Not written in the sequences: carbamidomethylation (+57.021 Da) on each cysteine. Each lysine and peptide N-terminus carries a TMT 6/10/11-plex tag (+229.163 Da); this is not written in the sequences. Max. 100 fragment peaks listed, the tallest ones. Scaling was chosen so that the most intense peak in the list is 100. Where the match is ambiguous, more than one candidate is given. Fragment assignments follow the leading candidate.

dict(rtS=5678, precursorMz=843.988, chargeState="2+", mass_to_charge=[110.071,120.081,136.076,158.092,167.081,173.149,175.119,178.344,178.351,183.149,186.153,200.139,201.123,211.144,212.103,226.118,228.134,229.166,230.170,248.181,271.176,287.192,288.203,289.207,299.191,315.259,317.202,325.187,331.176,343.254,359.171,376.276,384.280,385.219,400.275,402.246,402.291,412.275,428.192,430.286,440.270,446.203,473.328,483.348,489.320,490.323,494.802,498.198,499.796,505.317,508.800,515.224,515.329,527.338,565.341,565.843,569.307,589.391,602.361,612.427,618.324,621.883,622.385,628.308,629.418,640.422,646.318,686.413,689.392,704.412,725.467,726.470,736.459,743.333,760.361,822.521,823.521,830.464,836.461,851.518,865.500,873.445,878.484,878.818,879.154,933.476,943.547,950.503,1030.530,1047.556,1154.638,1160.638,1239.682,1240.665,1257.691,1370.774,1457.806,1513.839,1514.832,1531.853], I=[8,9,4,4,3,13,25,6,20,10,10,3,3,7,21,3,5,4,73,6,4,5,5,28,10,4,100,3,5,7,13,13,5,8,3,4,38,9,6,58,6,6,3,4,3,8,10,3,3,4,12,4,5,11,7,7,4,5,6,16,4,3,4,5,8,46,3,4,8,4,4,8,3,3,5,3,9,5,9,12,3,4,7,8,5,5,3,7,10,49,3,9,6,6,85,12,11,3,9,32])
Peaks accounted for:
175.119: y1
288.203: y2
402.246: y3
515.329: y4
602.361: y5
689.392: y6
836.461: y7
950.503: y8
1047.556: y9
1160.638: y10
1257.691: y11
1370.774: y12
317.202: b1
430.286: b2
527.338: b3
640.422: b4
851.518: b6
158.092: y1-NH3
271.176: y2-NH3
385.219: y3-NH3
933.476: y8-NH3
1030.530: y9-NH3
1239.682: y11-H2O
1240.665: y11-NH3
412.275: b2-H2O
1154.638: b9-H2O
289.207: a1
402.291: a2
612.427: a4
823.521: a6
183.149: internal-LP-CO
200.139: internal-LN-CO
201.123: internal-SL
211.144: internal-LP
212.103: internal-PN
228.134: internal-LN
325.187: internal-LPN
359.171: internal-PNF
446.203: internal-PNFS
569.307: internal-PLPNF
646.318: internal-PNFSSL
120.081: immonium F
230.170: intact tag
Assignment: SLPLPNFSSLNLR 0.99
Mods: only the fixed ones; Chemical formula: C74[13C]4H128N19[15N]O21; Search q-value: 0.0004; From protein: Vimentin (VIM, P08670); Location: 412-424; Protein's organism: Homo sapiens; Peptide ends: one end was not made by the enzyme; Residues the ladder does not order: none

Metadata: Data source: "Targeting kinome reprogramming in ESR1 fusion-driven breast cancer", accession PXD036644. Species in the dataset: Homo sapiens and Mus musculus. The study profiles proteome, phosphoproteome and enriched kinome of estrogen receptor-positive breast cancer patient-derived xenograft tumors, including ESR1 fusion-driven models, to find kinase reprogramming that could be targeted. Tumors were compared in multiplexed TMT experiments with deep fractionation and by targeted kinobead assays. Sample conditions: material: patient-derived xenograft tumor; clinical group: ER-positive breast cancer; fraction: 04. Proteolysis: trypsin. Recorded with HCD fragmentation (instrument: LTQ Orbitrap).